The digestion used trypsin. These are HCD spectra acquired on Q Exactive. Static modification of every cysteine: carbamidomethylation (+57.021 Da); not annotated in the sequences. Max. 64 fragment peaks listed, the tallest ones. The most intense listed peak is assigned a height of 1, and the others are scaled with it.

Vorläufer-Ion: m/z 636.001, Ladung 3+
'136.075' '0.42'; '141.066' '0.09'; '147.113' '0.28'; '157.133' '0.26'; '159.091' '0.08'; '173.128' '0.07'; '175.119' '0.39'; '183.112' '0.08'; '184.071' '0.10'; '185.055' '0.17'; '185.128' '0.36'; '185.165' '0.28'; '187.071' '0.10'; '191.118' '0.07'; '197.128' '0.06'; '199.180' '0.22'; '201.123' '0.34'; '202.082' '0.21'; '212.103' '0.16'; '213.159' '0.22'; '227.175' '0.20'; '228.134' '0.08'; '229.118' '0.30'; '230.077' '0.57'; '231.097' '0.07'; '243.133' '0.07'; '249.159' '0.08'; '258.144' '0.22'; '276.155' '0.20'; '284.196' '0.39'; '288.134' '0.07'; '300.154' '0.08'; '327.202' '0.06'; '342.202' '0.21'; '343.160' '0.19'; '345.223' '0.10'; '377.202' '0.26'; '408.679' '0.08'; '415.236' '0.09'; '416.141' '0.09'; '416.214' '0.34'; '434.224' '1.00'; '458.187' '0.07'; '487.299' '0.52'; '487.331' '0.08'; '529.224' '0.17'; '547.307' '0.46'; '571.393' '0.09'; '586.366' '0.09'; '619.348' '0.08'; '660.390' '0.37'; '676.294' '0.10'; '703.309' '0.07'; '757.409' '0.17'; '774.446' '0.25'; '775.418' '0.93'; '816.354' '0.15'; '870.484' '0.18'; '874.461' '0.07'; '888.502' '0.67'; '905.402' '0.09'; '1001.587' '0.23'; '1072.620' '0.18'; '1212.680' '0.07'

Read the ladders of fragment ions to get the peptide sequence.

The neutral mass calculated from the precursor m/z 636.001 and charge 3+ is 1904.981 Da.

Start at 19.018 (water plus a proton) and follow the y series from the C-terminus:
y1 147.113: +128.095 = K
y2 276.155: +129.042 = E
y3 377.202: +101.047 = T
y4 434.224: +57.022 = G
y5 547.307: +113.083 = L/I
y6 660.390: +113.083 = L/I
y7 775.418: +115.028 = D
y8 888.502: +113.084 = L/I
y9 1001.587: +113.085 = L/I
y10 1072.620: +71.033 = A
Remaining mass between the last y ion and MH+: 833.37 = a gap of unknown composition

In the b series, reading runs from the N-terminus and begins at a proton (1.007):
b2 230.077: +229.070 = a gap (could be D + N, in either order)
b3 343.160: +113.083 = L/I
b4 458.187: +115.027 = D
b5 529.224: +71.037 = A
b6 676.294: +147.070 = F
b ion 905.402: +229.108 = a gap (could be Q + T, in either order)

b 676.294 plus y 1072.620 differs from the neutral mass plus two protons by 158.08 = a gap (could be A + S, or G + T, in either order)

Partial sequence: (229.070 Da)LDAF(158.08 Da)ALLDLLGTEK. L = Leu or Ile.

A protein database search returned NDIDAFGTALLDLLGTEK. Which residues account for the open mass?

The gap of 229.070 is ND, calculated 229.070.
The gap of 158.08 is GT, calculated 158.069.
The peptide's calculated mass is 1904.973 Da.

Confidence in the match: very high, 99%
Fragment ions: 147.113 = y1, 157.133 = int. AL-CO, 185.128 = int. AL, 187.071 = int. DA, 199.180 = int. LL-CO, 201.123 = int. DI-CO, 202.082 = a2, 227.175 = int. LL, 229.118 = int. DI, 230.077 = b2, 231.097 = int. TE, 258.144 = y2-H2O, 276.155 = y2, 284.196 = int. LLG, 300.154 = int. IDA, 342.202 = int. LLD, 343.160 = b3, 377.202 = y3, 416.214 = y4-H2O, 434.224 = y4, 458.187 = b4, 529.224 = b5, 547.307 = y5, 660.390 = y6, 676.294 = b6, 757.409 = y7-H2O, 775.418 = y7, 816.354 = b8-H2O, 870.484 = y8-H2O, 888.502 = y8, 905.402 = b9, 1001.587 = y9, 1072.620 = y10, 1212.680 = y12-H2O